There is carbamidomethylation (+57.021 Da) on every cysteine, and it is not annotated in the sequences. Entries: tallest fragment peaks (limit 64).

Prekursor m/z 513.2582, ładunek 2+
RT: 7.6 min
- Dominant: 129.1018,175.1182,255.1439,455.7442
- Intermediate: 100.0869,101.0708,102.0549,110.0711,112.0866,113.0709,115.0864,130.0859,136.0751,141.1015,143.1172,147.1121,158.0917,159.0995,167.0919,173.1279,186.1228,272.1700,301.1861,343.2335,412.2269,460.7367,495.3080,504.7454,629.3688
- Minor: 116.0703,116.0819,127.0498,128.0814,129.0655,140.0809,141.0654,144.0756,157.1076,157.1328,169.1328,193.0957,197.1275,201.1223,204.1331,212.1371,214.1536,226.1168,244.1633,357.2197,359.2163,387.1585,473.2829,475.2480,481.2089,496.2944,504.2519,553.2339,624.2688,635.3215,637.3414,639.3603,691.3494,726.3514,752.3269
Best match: RDDGAPAAPR
Reliability: 90%
Neutral mass: 1024.502 Da | Residues whose order the peaks leave open: R1-D3, G4-A8
Marked peaks: [(175.1182, "y1"), (272.1700, "y2"), (639.3603, "y7"), (387.1585, "b3"), (157.1076, "y1-H2O"), (158.0917, "y1-NH3"), (255.1439, "y2-NH3"), (504.2519, "parent-H2O++"), (504.7454, "parent-NH3++"), (226.1168, "internal GAP"), (112.0866, "imm R-NH3")]

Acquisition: The protease here was trypsin. Instrument used: Q Exactive HF. Fragmentation used: HCD.